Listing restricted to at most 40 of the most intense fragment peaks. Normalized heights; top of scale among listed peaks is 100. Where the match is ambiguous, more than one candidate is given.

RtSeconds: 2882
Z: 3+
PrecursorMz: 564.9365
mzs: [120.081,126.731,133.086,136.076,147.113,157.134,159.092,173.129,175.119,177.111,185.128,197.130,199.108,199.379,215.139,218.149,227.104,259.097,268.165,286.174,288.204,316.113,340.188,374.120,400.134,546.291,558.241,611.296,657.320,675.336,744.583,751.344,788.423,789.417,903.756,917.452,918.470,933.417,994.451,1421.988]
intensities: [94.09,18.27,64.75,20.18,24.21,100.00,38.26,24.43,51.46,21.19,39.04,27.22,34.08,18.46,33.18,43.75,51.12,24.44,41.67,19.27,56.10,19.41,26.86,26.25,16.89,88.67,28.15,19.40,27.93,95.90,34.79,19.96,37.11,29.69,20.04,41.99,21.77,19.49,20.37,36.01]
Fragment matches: 175.119 is y(1)+, 288.204 is y(2)+, 546.291 is y(4)+, 675.336 is y(5)+, 788.423 is y(6)+, 917.452 is y(7)+, 185.128 is b(2)+, 558.241 is b(5)+, 657.320 is y(5)-H2O+, 157.134 is a(2)+, 316.113 is int. ADE, 374.120 is int. DEE, 120.081 is immonium F
First choice: LADEEFAELEEEIR (confident, 99%)
Molecular formula: C73H113N17O29
Calculated monoisotopic mass: 1691.7890 Da
Error: -0.8 ppm
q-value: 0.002
Observed mass: 1691.788 Da

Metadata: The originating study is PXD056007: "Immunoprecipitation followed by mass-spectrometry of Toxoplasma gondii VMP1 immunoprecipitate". The analysed material came from Toxoplasma gondii RH. Proteins were proteolysed with trypsin. The measurements used Q Exactive HF as the mass spectrometer and HCD for fragmentation.